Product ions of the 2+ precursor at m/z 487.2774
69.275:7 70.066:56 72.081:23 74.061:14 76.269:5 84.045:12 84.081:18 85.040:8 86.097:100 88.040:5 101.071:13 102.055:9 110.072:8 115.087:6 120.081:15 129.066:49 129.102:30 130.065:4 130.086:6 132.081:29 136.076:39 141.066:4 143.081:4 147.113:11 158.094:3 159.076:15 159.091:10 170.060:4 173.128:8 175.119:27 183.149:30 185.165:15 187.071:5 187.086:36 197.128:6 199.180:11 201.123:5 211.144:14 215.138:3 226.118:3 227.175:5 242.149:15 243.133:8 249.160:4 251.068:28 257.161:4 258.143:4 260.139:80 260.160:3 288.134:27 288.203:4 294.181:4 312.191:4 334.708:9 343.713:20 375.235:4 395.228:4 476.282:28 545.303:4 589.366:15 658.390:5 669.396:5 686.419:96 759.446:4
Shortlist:
1. TWPLTTVR [fairly confident]
Modified residues: none; Formula: C45H72N12O12; Theoretical neutral mass: 972.5393 Da; Precursor error: +1.0 ppm; Explained intensity: 56%; Bond coverage: 5 of 7; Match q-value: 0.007; Residues whose order the peaks leave open: T1-W2, T6-V7
Fragment assignments: P immonium = 70.066; V immonium = 72.081; a1+ = 74.061; L/I immonium = 86.097; y1-NH3+ = 158.094; W immonium = 159.091; int TV-CO = 173.128; y1+ = 175.119; int PL-CO = 183.149; int LT-H2O = 197.128; int TV = 201.123; int PL = 211.144; int LT = 215.138; y2-NH3+ = 257.161; a2+ = 260.139; b2+ = 288.134; int PLT-H2O = 294.181; int PLT = 312.191; y6-H2O++ = 334.708; y6++ = 343.713; y3+ = 375.235; y4+ = 476.282; y5+ = 589.366; y6-NH3+ = 669.396; y6+ = 686.419

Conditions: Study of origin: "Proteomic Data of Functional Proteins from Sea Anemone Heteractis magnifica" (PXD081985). Conditions of this sample: organism: Heteractis magnifica; material: tentacle tissue. Proteins were subjected to digestion with trypsin. Mass spectrometer: Q Exactive. Fragmentation method: HCD.